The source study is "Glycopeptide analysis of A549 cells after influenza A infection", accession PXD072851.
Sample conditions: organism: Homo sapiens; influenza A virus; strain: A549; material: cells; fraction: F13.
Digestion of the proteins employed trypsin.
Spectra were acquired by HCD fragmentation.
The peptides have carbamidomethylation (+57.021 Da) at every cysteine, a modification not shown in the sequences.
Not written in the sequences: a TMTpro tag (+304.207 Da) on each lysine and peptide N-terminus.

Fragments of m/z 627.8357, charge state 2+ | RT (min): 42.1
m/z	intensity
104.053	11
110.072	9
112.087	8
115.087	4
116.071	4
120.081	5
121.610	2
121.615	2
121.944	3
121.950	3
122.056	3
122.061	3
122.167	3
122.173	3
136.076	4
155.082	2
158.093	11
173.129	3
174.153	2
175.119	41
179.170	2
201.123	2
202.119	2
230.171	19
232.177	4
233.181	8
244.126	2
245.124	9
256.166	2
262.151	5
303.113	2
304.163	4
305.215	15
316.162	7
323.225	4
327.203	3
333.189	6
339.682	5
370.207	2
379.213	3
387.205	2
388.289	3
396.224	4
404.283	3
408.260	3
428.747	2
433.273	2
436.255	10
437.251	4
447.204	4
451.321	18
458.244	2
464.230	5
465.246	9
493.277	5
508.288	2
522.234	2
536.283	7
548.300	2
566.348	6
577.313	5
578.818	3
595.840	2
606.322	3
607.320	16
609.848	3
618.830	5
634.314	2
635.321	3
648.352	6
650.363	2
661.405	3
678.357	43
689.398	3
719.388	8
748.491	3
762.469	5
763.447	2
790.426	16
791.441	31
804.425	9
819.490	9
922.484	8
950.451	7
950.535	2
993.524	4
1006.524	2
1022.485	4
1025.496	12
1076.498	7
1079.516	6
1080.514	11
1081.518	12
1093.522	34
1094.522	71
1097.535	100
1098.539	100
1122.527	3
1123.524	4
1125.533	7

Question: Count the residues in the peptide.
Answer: 9 residues in total.

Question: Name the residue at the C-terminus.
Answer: Arginine, symbol R.

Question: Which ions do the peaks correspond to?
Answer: y1 +R 175.119 | y2 +S 262.151 | y3 +A 333.189 | y4 +M 464.230 | y5 +L 577.313 | y6 +A 648.352 | y7 +A 719.388 | y8 +A 790.426 | b1 +C 465.246 | b2 +A 536.283 | b3 +A 607.320 | b4 +A 678.357 | b5 +L 791.441 | b6 +M 922.484 | b7 +A 993.524 | y1-NH3 158.093 | y2-NH3 245.124 | y3-NH3 316.162 | y4-NH3 447.204 | y8-NH3(2+) 387.205 | a1 437.251 | a2 508.288 | a4 650.363 | a5 763.447 | p-H2O(2+) 618.830 | internal AAL 256.166 | internal AAAL 327.203 | immonium M 104.053 | immonium R-NH3 112.087 | tag ion 305.215

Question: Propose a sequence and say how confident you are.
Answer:
1. CAAALMASR 0.99

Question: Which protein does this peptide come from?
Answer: Leucine-rich repeat-containing protein 41 (LRRC41, Q15345, Homo sapiens), residues 297 to 305.

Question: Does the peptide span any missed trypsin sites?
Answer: It has none.

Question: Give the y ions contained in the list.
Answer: y1, y2, y3, y4, y5, y6, y7 and y8.

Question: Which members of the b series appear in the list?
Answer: b1, b2, b3, b4, b5, b6 and b7.